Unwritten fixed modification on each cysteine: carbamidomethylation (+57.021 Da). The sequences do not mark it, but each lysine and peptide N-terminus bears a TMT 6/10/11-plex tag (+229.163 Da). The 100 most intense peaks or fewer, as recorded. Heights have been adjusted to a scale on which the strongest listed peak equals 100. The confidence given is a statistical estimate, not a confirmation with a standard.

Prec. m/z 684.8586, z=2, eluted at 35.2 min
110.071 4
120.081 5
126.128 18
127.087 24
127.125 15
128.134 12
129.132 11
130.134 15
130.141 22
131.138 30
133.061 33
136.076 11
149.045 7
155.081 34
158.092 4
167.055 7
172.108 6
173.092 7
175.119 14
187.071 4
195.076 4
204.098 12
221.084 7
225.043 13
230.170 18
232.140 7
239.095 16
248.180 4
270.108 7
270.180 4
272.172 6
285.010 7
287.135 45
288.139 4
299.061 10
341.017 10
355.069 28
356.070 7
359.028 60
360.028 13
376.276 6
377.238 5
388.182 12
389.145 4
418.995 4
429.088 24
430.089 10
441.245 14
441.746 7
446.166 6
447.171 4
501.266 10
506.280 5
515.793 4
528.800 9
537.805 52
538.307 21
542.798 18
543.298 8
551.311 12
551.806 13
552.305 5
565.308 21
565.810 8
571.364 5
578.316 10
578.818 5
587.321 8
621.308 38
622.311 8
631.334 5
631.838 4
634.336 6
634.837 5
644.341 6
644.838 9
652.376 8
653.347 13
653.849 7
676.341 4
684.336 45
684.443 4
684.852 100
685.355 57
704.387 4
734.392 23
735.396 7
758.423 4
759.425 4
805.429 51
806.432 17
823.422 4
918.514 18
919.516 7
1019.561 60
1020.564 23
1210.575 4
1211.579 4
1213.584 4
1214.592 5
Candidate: NFEEFAVAGR (confidence 0.90)
Modifications: only the fixed ones; Elemental formula: C59[13C]4H94N15[15N]O18; Error: -0.7 ppm; Share of listed intensity explained: 12%; Cleavages seen: 2 of 9
Ion assignments: imm F at 120.081 | tag reporter at 126.128 | tag reporter at 127.125 | tag reporter at 128.134 | tag reporter at 129.132 | tag reporter at 130.134 | tag reporter at 130.141 | tag reporter at 131.138 | y(1)-NH3 at 158.092 | y(1) at 175.119 | whole tag at 230.170 | y(2) at 232.140 | p-NH3++ at 676.341

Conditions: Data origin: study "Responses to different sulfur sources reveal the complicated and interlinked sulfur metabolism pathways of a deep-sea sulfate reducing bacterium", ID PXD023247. The origin of the sample is Oceanidesulfovibrio marinus. Recorded for this sample: run type: fraction series; strain: CS1; material: cells. Protease: trypsin. Instrument: Q Exactive Plus, HCD.